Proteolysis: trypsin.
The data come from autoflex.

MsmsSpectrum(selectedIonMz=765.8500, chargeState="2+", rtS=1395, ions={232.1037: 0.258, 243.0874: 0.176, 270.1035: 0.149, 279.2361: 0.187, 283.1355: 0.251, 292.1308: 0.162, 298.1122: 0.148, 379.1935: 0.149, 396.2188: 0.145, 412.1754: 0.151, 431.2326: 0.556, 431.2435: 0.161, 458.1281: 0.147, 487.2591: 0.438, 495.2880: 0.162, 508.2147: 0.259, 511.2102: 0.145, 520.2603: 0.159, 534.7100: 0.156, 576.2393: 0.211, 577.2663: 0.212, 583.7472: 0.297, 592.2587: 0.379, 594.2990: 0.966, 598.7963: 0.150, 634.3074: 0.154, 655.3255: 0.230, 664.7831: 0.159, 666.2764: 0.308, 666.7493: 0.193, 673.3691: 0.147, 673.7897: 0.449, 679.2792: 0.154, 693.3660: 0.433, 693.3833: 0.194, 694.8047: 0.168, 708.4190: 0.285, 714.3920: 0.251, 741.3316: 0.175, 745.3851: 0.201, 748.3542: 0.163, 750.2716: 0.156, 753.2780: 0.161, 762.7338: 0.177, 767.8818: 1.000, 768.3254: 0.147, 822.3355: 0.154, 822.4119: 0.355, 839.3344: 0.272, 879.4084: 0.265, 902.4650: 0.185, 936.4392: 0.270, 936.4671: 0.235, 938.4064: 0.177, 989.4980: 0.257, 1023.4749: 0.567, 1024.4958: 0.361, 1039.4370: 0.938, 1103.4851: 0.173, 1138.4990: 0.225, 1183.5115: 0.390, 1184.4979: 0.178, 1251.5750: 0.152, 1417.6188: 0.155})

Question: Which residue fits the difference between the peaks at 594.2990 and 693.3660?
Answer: A difference of 99.0670 is observed; it matches valine (V), residue mass 99.0684.

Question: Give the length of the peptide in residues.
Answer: 12 residues in total.

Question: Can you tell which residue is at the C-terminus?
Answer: Arginine, symbol R.

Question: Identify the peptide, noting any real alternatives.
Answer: IAYC(+57.02)SNEVYQQR [99%]

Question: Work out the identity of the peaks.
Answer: 431.23 -> y3, 508.21 -> b4, 577.27 -> y4-17, 583.75 -> y9-17^2+, 592.26 -> y9^2+, 594.30 -> y4, 664.78 -> y10-18^2+, 673.79 -> y10^2+, 693.37 -> y5, 822.41 -> y6, 936.47 -> y7, 1023.47 -> y8, 1183.51 -> y9, 1417.62 -> y11

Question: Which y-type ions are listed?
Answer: y3, y4, y5, y6, y7, y8, y9, y10 and y11.

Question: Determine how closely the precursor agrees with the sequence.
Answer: The m/z should be 765.8539 in theory, so the error is -5.1 ppm.